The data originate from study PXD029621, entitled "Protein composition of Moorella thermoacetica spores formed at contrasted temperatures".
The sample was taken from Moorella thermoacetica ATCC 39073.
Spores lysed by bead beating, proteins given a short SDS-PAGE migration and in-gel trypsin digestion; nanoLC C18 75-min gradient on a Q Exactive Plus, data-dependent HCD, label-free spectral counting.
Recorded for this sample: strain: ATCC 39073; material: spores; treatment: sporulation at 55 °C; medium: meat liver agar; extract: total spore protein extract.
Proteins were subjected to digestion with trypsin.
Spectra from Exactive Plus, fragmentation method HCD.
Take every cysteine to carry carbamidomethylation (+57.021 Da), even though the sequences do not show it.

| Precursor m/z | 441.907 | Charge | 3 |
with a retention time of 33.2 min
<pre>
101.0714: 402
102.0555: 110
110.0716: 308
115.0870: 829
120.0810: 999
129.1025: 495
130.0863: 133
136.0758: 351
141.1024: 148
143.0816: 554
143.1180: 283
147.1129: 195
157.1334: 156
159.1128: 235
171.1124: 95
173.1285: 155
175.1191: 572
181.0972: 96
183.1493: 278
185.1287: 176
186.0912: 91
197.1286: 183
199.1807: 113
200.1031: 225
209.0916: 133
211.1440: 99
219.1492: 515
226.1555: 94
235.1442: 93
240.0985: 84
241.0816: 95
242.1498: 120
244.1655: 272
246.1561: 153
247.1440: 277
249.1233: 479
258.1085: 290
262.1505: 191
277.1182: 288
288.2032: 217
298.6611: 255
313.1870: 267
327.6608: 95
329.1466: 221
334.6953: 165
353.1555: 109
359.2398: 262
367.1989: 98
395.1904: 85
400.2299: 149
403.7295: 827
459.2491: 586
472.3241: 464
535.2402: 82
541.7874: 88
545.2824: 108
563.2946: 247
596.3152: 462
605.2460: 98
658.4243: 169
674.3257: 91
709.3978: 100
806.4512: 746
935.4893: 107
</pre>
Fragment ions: Imm-E at 102.0555 | Imm-H at 110.0716 | a2 at 115.0870 | Imm-F at 120.0810 | y1-H2O at 129.1025 | y1-NH3 at 130.0863 | b2 at 143.0816 | y1 at 147.1129 | y2-H2O at 226.1555 | b3 at 242.1498 | y2 at 244.1655 | y6++ at 298.6611 | int(HGSA) at 353.1555 | y8++ at 403.7295 | y10++ at 541.7874 | int(PIHGSA) at 563.2946 | y6 at 596.3152 | y7 at 709.3978 | y8 at 806.4512 | y9 at 935.4893
Match: AAVFEPIHGSAPK (99%)
Share of listed intensity explained: 43% | Neutral mass: 1322.699 Da